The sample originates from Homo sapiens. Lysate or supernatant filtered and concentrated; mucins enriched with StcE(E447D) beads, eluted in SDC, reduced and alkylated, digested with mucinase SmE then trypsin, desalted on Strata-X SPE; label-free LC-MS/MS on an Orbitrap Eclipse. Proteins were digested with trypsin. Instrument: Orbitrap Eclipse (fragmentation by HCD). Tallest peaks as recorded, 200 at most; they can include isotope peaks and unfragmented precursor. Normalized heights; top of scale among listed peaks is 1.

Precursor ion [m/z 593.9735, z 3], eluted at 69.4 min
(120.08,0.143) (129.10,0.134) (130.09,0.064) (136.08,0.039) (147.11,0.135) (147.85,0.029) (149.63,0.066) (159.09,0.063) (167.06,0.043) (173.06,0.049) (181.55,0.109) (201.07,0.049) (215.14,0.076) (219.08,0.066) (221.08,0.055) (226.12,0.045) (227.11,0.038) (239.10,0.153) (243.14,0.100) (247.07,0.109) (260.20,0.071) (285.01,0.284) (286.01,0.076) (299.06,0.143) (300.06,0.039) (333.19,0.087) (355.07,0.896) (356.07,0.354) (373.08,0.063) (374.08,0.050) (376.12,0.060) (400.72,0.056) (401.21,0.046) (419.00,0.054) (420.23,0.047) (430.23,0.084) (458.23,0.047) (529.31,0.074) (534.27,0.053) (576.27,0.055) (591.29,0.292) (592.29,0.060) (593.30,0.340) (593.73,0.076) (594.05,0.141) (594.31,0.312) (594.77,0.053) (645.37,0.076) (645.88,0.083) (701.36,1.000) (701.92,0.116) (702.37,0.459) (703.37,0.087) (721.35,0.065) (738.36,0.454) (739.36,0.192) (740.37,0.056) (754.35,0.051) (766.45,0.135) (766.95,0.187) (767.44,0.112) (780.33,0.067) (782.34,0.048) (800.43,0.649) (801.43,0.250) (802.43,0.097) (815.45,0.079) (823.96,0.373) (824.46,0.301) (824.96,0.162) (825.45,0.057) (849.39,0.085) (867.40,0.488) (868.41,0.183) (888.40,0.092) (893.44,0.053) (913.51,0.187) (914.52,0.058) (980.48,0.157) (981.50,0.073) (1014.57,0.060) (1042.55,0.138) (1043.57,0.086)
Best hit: SRSVVGDVLEFGNSWK (prob. 99%)
Chemical formula: C79H122N22O25
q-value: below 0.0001
Protein: Mucin-5AC (MUC5AC, P98088)
Location: 1051-1066
Organism: Homo sapiens
Residues whose order the peaks leave open: S1-V4, G6-D7
Matched peaks:
701.36	b7
800.43	b8
867.40	y7
738.36	y6
591.29	y5
801.43	b8 13C
739.36	y6 13C
913.51	b9
868.41	y7 13C
980.48	y8
120.08	immonium F
1042.55	b10
147.11	y1
129.10	y1-H2O
802.43	b8 13C2
333.19	y2
1043.57	b10 13C
849.39	y7-H2O
430.23	b4
529.31	b5
130.09	y1-NH3
159.09	immonium W
914.52	b9 13C
400.72	b8^2
740.37	y6 13C2
534.27	y4
173.06	internal GD
420.23	y3
227.11	b2-NH3